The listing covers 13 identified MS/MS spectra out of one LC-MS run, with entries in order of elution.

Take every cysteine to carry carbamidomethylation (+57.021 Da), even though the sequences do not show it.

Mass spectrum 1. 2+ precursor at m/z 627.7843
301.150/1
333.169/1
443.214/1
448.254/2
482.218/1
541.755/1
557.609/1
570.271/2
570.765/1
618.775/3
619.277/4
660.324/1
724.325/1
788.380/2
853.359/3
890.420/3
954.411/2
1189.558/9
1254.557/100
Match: DGKTEEM[+15.9949]VSSR
Match probability: 90%
Explained intensity: 88% | From protein: beta-galactosidase (Amuc_0824, B2UQC2) | Residues: 384-394
Peaks accounted for: parent+ 1254.557 | parent-NH3++ 619.277 | y7+ 853.359 | parent-H2O++ 618.775 | y8-CH4SO+ 890.420 | y4+ 448.254 | y10++ 570.271 | y8+ 954.411 | y6+ 724.325 | b3+ 301.150 | y6-CH4SO+ 660.324 | y9++ 541.755

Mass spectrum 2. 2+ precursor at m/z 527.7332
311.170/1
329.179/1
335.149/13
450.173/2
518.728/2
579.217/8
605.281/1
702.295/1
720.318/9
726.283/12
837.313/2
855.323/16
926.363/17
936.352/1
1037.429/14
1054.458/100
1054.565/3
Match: KAEFEDCR
Match probability: 99%
Explained intensity: 91% | From protein: Pyridinium-3,5-bisthiocarboxylic acid mononucleotide nickel insertion protein (larC, B2ULM9) | Residues: 367-374
Peaks accounted for: parent+ 1054.458 | y7+ 926.363 | y6+ 855.323 | y2+ 335.149 | y5+ 726.283 | b6+ 720.318 | y4+ 579.217 | y3+ 450.173 | y6-H2O+ 837.313 | parent-H2O++ 518.728 | b6-H2O+ 702.295 | b3+ 329.179 | b5+ 605.281 | b3-H2O+ 311.170

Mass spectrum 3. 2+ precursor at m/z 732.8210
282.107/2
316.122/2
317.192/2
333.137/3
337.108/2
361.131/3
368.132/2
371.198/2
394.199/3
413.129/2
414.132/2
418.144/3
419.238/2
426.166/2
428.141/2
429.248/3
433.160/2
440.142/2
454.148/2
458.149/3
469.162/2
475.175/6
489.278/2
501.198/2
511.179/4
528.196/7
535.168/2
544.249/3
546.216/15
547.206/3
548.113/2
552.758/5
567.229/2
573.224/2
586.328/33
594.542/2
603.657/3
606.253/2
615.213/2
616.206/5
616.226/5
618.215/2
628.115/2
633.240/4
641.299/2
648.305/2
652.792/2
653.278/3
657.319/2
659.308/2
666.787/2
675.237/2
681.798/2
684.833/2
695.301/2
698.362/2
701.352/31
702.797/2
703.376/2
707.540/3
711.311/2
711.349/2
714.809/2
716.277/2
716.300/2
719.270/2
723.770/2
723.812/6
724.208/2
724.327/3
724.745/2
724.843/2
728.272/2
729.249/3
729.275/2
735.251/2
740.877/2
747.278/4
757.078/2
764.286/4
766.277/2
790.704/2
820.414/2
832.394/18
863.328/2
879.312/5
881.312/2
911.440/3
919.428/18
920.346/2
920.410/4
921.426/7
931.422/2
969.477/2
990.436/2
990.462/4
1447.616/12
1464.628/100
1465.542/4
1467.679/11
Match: GSSENASMDPATAAR
Match probability: 99%
Explained intensity: 59% | From protein: Metallophosphoesterase (Amuc_0752, B2UQ53) | Residues: 100-114
Peaks accounted for: parent+ 1464.628 | y6+ 586.328 | y7+ 701.352 | y9+ 919.428 | y8+ 832.394 | b6+ 546.216 | b6-H2O+ 528.196 | b5+ 475.175 | parent-H2O++ 723.812 | b9+ 879.312 | b7-NH3+ 616.226 | y11++ 552.758 | b7+ 633.240 | y10+ 990.462 | b8+ 764.286 | y11-NH3++ 544.249 | b5-NH3+ 458.149 | a4+ 333.137 | b4+ 361.131 | y14-H2O++ 695.301 | y3+ 317.192 | y5+ 489.278

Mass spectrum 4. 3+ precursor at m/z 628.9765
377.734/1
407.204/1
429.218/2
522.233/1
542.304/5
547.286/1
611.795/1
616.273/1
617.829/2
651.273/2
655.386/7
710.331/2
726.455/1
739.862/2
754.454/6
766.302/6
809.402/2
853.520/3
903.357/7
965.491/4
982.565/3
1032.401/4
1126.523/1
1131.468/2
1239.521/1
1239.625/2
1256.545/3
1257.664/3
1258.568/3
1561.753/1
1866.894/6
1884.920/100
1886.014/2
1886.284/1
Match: RGNTLLVVEHDEDTMR
Match probability: 99%
Explained intensity: 82% | From protein: UvrABC system protein A (Amuc_2176, B2UPV5) | Residues: 1417-1432
Peaks accounted for: parent+ 1884.920 | b6+ 655.386 | y7+ 903.357 | y6+ 766.302 | b7+ 754.454 | b5+ 542.304 | y8+ 1032.401 | b8+ 853.520 | b9+ 982.565 | y5+ 651.273 | b11++ 617.829 | b4+ 429.218 | y9+ 1131.468 | b13++ 739.862 | b14-H2O+ 1561.753 | y4+ 522.233 | b7++ 377.734 | a7+ 726.455 | y3+ 407.204

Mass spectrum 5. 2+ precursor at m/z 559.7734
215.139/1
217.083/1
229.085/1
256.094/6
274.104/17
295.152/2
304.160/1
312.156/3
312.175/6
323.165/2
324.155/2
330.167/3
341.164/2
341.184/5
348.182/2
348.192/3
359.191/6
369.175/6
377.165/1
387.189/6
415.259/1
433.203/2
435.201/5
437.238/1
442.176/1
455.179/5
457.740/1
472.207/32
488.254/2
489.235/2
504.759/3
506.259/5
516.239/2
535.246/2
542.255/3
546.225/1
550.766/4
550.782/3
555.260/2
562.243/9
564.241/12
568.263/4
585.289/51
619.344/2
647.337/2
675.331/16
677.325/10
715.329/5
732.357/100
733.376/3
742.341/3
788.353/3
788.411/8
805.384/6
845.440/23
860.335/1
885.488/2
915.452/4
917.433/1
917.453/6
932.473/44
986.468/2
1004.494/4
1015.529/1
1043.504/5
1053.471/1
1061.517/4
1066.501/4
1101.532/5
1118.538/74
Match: GESLFLCHR
Match probability: 99%
Explained intensity: 74% | From protein: 2,5-didehydrogluconate reductase (Amuc_1800, B2UN07) | Residues: 260-268
Peaks accounted for: y5+ 732.357 | parent+ 1118.538 | y4+ 585.289 | y7+ 932.473 | y3+ 472.207 | y6+ 845.440 | b3+ 274.104 | b4+ 387.189 | a4+ 359.191 | y2+ 312.175 | b4-H2O+ 369.175 | b3-H2O+ 256.094 | y3-NH3+ 455.179 | y5-NH3+ 715.329 | y8-H2O+ 1043.504 | y7-NH3+ 915.452 | parent-H2O++ 550.766 | y4-NH3+ 568.263 | y8+ 1061.517 | internal SLF 348.192 | internal ESL 330.167 | internal ESL-H2O 312.156 | b6+ 647.337 | y2-NH3+ 295.152 | a6+ 619.344 | b5-H2O+ 516.239 | y7-H2O++ 457.740 | internal ES 217.083

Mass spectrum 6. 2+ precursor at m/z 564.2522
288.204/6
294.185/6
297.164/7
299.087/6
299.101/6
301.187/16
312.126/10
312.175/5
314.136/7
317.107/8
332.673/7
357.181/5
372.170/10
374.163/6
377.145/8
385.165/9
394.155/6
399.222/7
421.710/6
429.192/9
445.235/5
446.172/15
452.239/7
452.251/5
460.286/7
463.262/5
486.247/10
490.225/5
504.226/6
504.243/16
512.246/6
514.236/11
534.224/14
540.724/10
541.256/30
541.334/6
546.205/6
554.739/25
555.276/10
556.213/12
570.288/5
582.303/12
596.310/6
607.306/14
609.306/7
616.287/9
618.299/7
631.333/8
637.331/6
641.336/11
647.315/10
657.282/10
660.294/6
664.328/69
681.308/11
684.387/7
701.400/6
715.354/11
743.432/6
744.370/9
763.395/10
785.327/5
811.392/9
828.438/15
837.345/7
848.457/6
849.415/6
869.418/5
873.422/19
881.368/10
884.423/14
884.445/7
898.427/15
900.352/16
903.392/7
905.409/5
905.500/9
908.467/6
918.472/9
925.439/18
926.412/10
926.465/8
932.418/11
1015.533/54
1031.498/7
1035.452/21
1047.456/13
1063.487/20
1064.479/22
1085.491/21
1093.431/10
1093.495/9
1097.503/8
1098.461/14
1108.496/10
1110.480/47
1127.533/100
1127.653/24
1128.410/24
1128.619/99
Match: NDSFPDTGFK
Match probability: 90%
Explained intensity: 11% | From protein: Secretion protein HlyD family protein (Amuc_1382, B2UKT3) | Residues: 264-273
Peaks accounted for: y6+ 664.328 | b4-H2O+ 446.172 | y8+ 898.427 | y6-NH3+ 647.315 | y7+ 811.392 | b3+ 317.107 | y6++ 332.673 | b3-H2O+ 299.101 | y2+ 294.185 | y4+ 452.251

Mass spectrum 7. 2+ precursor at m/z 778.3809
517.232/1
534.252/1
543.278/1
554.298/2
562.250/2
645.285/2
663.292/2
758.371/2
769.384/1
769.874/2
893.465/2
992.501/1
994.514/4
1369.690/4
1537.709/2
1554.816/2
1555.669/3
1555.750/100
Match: GEFDLTICRPGYK
Match probability: 90%
Explained intensity: 92% | From protein: Glycosyl hydrolase family 98 putative carbohydrate binding module (Amuc_1438, B2UKY7) | Residues: 385-397
Peaks accounted for: parent+ 1555.750 | y11+ 1369.690 | y8+ 994.514 | y9++ 554.298 | y7+ 893.465 | parent-NH3++ 769.874 | b6-H2O+ 645.285 | b6+ 663.292 | b5+ 562.250 | b7-H2O+ 758.371 | a5+ 534.252

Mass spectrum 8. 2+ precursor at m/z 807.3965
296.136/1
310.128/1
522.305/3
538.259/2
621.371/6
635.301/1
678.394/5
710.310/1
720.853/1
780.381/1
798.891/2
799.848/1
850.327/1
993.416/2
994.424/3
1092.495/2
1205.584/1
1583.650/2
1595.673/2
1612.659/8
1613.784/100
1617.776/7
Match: HASLLVGPEGDFTDR
Match probability: 99%
Explained intensity: 83% | From protein: Ribosomal RNA small subunit methyltransferase E (Amuc_1461, B2UL10) | Residues: 193-207
Peaks accounted for: parent+ 1613.784 | b6+ 621.371 | b7+ 678.394 | y9+ 13C 994.424 | b5+ 522.305 | y9+ 993.416 | y10+ 1092.495 | y4+ 538.259 | parent-NH3++ 798.891 | y6+ 710.310 | y11+ 1205.584 | b3+ 296.136

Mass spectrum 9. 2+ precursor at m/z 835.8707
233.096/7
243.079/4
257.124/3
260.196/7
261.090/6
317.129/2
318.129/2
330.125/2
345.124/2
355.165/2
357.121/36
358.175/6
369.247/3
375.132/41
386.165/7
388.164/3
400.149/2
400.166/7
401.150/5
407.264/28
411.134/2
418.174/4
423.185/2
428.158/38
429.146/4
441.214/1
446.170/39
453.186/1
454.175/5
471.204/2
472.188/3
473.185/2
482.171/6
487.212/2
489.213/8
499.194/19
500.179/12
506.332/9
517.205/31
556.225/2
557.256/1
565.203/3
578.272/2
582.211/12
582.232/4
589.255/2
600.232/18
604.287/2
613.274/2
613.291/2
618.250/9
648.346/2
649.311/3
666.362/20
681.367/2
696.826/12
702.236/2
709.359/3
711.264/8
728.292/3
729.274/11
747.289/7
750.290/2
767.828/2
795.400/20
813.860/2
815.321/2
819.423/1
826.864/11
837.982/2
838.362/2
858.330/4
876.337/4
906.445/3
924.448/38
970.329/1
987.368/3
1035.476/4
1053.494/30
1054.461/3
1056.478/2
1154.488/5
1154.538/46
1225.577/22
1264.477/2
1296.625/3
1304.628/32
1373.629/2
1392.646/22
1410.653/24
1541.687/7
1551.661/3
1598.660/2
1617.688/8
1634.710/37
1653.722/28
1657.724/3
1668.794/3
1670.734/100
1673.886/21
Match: EMNAATEEECVFLK
Match probability: 99%
Explained intensity: 70% | From protein: Phosphoribosylaminoimidazole-succinocarboxamide synthase (purC, B2UP00) | Residues: 136-149
Peaks accounted for: parent+ 1670.734 | y9+ 1154.538 | b3+ 375.132 | b4+ 446.170 | y7+ 924.448 | b4-H2O+ 428.158 | b3-H2O+ 357.121 | b5+ 517.205 | y8+ 1053.494 | y3+ 407.264 | y12+ 1410.653 | y10+ 1225.577 | y12-H2O+ 1392.646 | y5+ 666.362 | y6+ 795.400 | b5-H2O+ 499.194 | y12-H2O++ 696.826 | b5-NH3+ 500.179 | b7-H2O+ 729.274 | parent-H2O++ 826.864 | y4+ 506.332 | b6+ 618.250 | a5+ 489.213 | a2+ 233.096 | y2+ 260.196 | b7+ 747.289 | y13+ 1541.687 | b2+ 261.090 | b8+ 876.337 | y8-H2O+ 1035.476 | b8-H2O+ 858.330 | a4+ 418.174 | b2-H2O+ 243.079 | b4-NH3+ 429.146 | y11+ 1296.625 | internal MNAA 388.164 | internal NAA 257.124 | y7-H2O+ 906.445 | b9-H2O+ 987.368 | y10++ 613.291 | b11+ 1264.477 | internal MNA 317.129 | y10-H2O++ 604.287

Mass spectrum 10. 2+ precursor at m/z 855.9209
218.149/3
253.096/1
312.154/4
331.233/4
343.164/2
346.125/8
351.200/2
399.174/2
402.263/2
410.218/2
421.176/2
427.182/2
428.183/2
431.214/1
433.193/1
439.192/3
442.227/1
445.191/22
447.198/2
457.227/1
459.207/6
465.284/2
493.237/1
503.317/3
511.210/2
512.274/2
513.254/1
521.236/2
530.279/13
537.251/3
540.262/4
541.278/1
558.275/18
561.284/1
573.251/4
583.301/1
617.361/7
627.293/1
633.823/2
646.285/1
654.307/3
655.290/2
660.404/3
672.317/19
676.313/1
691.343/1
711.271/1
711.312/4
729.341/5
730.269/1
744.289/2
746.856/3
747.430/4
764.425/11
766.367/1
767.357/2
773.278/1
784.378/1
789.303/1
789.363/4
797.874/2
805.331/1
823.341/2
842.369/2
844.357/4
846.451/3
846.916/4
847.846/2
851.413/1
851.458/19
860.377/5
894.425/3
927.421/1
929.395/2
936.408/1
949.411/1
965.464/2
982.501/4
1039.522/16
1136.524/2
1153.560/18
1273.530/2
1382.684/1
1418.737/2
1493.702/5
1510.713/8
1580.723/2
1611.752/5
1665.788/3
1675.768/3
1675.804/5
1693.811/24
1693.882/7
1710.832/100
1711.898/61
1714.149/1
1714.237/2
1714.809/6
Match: VTEDINGMSFNTAIAK
Match probability: 99%
Explained intensity: 62% | From protein: Leucine--tRNA ligase (leuS, B2UM29) | Residues: 711-726
Peaks accounted for: parent+ 1710.832 | b4+ 445.191 | y8+ 851.458 | b6+ 672.317 | y11+ 1153.560 | b5+ 558.275 | y10+ 1039.522 | a5+ 530.279 | y7+ 764.425 | internal TED 346.125 | y14+ 1510.713 | y6+ 617.361 | internal TEDI 459.207 | b8+ 860.377 | y15+ 1611.752 | b7+ 729.341 | b14+ 1493.702 | parent-H2O++ 846.916 | b5-H2O+ 540.262 | y9+ 982.501 | b3-H2O+ 312.154 | y3+ 331.233 | y2+ 218.149 | y14-H2O++ 746.856 | b6-H2O+ 654.307 | y5+ 503.317 | b6-NH3+ 655.290 | y9-NH3+ 965.464 | y12++ 633.823 | y11-NH3+ 1136.524 | b8-H2O+ 842.369 | b9-H2O+ 929.395 | y4+ 402.263 | b4-H2O+ 427.182 | y15-NH3++ 797.874 | y13++ 691.343
Likely co-fragmented peptide: DHSVVVEQASPVLFGK/2 at m/z 856.45, with y3+ 351.200 | b4+ 439.192 | y6+ 660.404 | b7+ 766.367 | b8+ 894.425

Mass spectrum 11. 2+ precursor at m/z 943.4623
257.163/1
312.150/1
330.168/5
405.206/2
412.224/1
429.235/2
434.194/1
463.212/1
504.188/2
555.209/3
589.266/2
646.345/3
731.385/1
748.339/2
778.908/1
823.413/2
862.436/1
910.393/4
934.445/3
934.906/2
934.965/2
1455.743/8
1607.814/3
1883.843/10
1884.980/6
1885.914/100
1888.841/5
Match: YDFEKDETVLVLSDGR
Match probability: 90%
Explained intensity: 66% | From protein: Uncharacterized protein (Amuc_0353, B2UMY6) | Residues: 293-308
Peaks accounted for: parent+ 1885.914 | y6+ 646.345 | parent-H2O++ 934.445 | y14+ 1607.814 | b4+ 555.209 | parent-NH3++ 934.965 | y4+ 434.194

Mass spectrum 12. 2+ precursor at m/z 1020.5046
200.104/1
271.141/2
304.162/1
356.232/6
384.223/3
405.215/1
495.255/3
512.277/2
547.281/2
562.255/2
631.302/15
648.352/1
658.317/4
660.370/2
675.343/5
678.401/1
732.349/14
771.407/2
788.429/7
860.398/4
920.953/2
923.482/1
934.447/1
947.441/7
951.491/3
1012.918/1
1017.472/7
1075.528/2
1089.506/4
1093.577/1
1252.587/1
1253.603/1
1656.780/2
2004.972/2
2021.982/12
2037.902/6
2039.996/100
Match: QAALQYLYAASQTPETER
Match probability: 99%
Explained intensity: 80% | From protein: Transcription antitermination protein NusB (nusB, B2UNF0) | Residues: 9-26
Peaks accounted for: parent+ 2039.996 | y5+ 631.302 | y6+ 732.349 | y8+ 947.441 | b7+ 788.429 | b6+ 675.343 | b6-NH3+ 658.317 | y10+ 1089.506 | y7+ 860.398 | b5-NH3+ 495.255 | b8+ 951.491 | b4+ 384.223 | y14+ 1656.780 | b5+ 512.277 | y16++ 920.953 | b7-NH3+ 771.407 | b3+ 271.141 | b10+ 1093.577 | y2+ 304.162 | y11+ 1252.587 | y3+ 405.215 | b2+ 200.104

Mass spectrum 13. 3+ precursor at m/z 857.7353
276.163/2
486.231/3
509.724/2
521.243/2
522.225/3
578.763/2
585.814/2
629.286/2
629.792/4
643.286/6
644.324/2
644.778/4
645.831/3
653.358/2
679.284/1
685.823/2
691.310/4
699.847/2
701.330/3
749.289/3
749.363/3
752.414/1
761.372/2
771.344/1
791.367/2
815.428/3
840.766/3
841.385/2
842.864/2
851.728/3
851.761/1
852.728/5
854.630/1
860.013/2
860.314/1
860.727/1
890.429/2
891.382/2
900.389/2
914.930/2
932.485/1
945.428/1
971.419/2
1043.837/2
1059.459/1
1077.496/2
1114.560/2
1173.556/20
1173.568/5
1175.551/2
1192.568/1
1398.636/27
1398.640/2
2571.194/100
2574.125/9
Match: TTHYGHFTNPELPWEQLDETR
Match probability: 90%
Explained intensity: 54% | From protein: S-adenosylmethionine synthase (metK, B2UR09) | Residues: 365-385
Peaks accounted for: parent+ 2571.194 | y9+ 1173.556 | b11++ 643.286 | b12-NH3++ 691.310 | parent-H2O+++ 851.728 | y7+ 890.429 | b14++ 841.385 | b10++ 578.763 | y2+ 276.163 | b12+ 1398.640 | y6+ 761.372 | b9+ 1059.459 | b6-H2O+ 679.284 | b8+ 945.428

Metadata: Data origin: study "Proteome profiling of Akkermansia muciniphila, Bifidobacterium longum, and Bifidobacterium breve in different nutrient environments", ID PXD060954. The material is from Akkermansia muciniphila ATCC BAA-835. Conditions of this sample: strain: ATCC BAA-835; treatment: monoculture; medium: BHI base medium; material: cell pellet; time: 24 h. The peptides come from proteins digested with trypsin. The measurements were made on timsTOF Pro.